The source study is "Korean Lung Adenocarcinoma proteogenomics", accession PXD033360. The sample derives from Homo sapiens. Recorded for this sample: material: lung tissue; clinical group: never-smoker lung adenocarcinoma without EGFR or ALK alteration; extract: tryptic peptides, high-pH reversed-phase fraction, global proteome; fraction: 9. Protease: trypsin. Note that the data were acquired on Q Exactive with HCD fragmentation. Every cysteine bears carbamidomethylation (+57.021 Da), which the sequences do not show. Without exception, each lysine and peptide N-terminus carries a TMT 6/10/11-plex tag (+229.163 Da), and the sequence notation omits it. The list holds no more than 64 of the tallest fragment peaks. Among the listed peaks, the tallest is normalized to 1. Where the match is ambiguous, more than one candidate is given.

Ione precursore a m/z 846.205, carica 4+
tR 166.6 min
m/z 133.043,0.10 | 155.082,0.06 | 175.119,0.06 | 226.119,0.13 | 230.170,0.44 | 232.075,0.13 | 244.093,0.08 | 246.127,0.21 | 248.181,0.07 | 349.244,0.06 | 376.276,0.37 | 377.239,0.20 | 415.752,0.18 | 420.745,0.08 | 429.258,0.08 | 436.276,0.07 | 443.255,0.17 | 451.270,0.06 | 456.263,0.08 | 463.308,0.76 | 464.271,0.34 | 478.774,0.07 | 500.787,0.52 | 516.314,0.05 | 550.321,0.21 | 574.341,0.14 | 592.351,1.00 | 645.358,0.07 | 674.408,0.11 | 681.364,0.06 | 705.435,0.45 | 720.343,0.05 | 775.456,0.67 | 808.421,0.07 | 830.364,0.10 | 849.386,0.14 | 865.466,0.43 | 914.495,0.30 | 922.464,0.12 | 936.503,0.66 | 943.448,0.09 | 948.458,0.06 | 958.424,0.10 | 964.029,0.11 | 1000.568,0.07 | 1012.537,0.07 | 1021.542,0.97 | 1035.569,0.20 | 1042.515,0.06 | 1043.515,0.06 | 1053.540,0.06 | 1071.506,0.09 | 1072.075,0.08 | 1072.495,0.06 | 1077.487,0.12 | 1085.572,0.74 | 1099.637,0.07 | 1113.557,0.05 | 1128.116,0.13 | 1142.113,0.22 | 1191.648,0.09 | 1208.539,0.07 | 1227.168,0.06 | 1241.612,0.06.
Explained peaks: 376.276: y1 +K | 463.308: y2 +S | 592.351: y3 +E | 705.435: y4 +I | 865.466: y5 +C | 936.503: y6 +A | 1035.569: y7 +V | 377.239: b1 +F | 464.271: b2 +S | 674.408: b4 +PL | 1053.540: b18++ | 574.341: y3-H2O | 1000.568: b8-CH4SO | 1099.637: b9-CH4SO | 349.244: a1 | 436.276: a2 | 133.043: C(cam) immonium | 230.170: intact tag
Putative peptide: FSPLM[Oxidation]TAAVLGTRGEDVDQLVACIESK (90%)
Elemental formula: C141[13C]8H247N35[15N]2O47S2
Calculated monoisotopic mass: 3380.7726 Da
Matched intensity: 44%
Bond coverage: 11 of 26
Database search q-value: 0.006
Protein: Pyridoxal-dependent decarboxylase domain-containing protein 1 (PDXDC1, Q6P996)
Precursor neutral mass: 3380.791 Da
Stretches of unproven order: P3-L4, M5-D18, Q19-L20